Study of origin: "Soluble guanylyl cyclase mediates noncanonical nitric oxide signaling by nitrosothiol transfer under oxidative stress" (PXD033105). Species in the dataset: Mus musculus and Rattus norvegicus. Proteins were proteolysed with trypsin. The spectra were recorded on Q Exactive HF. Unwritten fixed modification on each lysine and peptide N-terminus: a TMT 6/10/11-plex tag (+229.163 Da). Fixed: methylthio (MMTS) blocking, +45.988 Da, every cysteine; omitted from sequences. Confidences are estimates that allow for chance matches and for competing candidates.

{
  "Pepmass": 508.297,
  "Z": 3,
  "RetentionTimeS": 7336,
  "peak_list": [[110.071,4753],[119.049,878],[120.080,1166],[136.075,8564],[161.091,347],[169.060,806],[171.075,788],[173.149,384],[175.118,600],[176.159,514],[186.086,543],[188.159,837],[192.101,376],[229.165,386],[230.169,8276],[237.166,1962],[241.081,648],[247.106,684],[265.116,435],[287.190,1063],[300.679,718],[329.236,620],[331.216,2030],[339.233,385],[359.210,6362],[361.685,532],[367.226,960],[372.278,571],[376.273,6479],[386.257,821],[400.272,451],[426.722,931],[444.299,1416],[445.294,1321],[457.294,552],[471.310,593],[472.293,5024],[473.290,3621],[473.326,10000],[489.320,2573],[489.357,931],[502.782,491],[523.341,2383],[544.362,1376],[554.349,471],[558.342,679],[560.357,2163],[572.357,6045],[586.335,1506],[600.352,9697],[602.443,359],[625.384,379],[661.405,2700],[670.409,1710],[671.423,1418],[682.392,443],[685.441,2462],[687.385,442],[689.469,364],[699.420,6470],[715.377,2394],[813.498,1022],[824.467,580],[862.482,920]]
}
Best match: ELQVYTSPK, probability 99%
Modifications: only the fixed ones
Formula: C64[13C]8H117N13[15N]2O20
Calculated monoisotopic mass: 1521.8808 Da
Source protein: Vascular cell adhesion protein 1 (Vcam1, P29534)
Protein positions: 216-224
Precursor neutral mass: 1521.869 Da
What each peak is:
- imm(Y), 136.075
- cleaved tag, 230.169
- y2++, 237.166
- int(YT-H2O), 247.106
- int(YT), 265.116
- a1, 331.216
- b1, 359.210
- y1, 376.273
- a2, 444.299
- b2, 472.293
- y2, 473.326
- y3, 560.357
- a3, 572.357
- b3, 600.352
- y4, 661.405
- a4, 671.423
- b4-NH3, 682.392
- b4, 699.420
- y5, 824.467
- b5, 862.482